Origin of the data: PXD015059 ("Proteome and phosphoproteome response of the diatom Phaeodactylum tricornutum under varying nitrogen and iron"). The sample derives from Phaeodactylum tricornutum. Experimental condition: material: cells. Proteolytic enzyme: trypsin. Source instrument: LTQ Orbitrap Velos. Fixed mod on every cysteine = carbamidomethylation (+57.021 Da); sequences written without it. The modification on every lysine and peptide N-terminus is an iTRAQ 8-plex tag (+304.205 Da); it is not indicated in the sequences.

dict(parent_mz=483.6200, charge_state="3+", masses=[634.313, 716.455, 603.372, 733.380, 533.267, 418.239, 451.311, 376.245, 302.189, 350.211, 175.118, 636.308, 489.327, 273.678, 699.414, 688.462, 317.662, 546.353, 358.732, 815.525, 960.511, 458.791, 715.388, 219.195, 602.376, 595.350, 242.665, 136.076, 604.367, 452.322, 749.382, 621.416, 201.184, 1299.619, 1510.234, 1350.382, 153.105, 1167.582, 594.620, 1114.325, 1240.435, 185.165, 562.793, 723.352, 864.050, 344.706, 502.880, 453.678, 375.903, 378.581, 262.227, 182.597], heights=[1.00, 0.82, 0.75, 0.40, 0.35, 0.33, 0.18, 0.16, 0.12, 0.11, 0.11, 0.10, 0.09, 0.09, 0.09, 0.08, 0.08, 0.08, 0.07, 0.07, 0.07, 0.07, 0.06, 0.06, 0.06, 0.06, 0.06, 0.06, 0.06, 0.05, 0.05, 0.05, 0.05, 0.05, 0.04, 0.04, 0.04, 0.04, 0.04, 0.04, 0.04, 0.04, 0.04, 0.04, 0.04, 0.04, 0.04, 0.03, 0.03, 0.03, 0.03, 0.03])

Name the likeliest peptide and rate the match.
AIGGLVTDGSVR
Probability: 99%

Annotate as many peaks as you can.
634.313 y6, 716.455 b5, 603.372 b4, 733.380 y7, 533.267 y5, 418.239 y4, 376.245 b1, 175.118 y1, 489.327 b2, 688.462 a5, 317.662 y6 2+, 546.353 b3, 815.525 b6, 960.511 y10